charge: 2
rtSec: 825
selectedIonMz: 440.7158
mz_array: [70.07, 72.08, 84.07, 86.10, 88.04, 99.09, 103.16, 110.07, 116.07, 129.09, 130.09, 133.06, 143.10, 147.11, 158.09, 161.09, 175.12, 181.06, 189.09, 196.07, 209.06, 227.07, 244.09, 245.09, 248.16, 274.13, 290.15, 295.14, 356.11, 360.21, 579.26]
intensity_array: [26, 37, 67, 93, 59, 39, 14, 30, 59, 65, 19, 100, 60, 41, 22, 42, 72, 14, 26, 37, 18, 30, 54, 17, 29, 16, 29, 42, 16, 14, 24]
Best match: STISDETK [0.98]
Elemental formula: C35H61N9O17 | Monoisotopic mass: 879.4185 Da | Precursor error: -1.7 ppm | Intensity explained: 28% | Cleavages seen: 4 of 7 | Organism: Streptococcus pneumoniae | Residues whose order the peaks leave open: S1-T2, S4-E6
Labelled peaks: 147.11 (y1), 248.16 (y2), 579.26 (y5), 189.09 (b2), 130.09 (y1-NH3), 161.09 (a2), 86.10 (immonium L/I), 88.04 (immonium D)

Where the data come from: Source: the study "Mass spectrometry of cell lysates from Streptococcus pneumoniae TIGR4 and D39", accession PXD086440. The study's record names Streptococcus pneumoniae TIGR4 and Streptococcus pneumoniae D39. Filtered lysates separated on Superdex 75 SEC; fractions 4-5 concentrated (10 kDa cutoff), run on 12% SDS-PAGE, Coomassie-stained bands excised and trypsin-digested; LC-MS/MS on Q Exactive HF. The sample: strain: TIGR4; genotype: wild type; material: cell lysate; extract: size-exclusion fractions 4-5, >10 kDa, SDS-PAGE band. Protease for the digest: trypsin. Acquisition was done on Q Exactive HF.